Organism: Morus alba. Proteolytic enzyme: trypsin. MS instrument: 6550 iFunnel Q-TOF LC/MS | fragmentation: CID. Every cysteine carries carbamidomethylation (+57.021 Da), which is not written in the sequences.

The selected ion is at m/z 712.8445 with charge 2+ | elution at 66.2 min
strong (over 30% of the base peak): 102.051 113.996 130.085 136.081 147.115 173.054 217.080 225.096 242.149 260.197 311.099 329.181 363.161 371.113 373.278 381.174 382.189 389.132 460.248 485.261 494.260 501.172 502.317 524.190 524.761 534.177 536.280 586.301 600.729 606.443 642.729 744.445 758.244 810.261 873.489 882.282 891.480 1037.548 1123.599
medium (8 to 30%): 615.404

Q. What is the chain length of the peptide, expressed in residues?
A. The peptide has 12 residues.

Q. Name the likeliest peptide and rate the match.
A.
#1 GDESYEELEILK, probability 0.99

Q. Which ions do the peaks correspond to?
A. 130.085 is y(1)-NH3 | 147.115 is y(1) | 173.054 is b(2) | 260.197 is y(2) | 371.113 is b(4)-H2O | 373.278 is y(3) | 389.132 is b(4) | 485.261 is int(ELEI) | 502.317 is y(4) | 534.177 is b(5)-H2O | 615.404 is y(5) | 744.445 is y(6) | 810.261 is b(7) | 873.489 is y(7) | 1123.599 is y(9)

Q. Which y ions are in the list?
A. y1, y2, y3, y4, y5, y6, y7 and y9.

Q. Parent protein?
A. 4-hydroxy-3-methylbut-2-en-1-yl diphosphate synthase (ferredoxin), chloroplastic (HDS, A0A1D8KVW1), residues 523 to 534 (other genes whose proteins hold it: 2).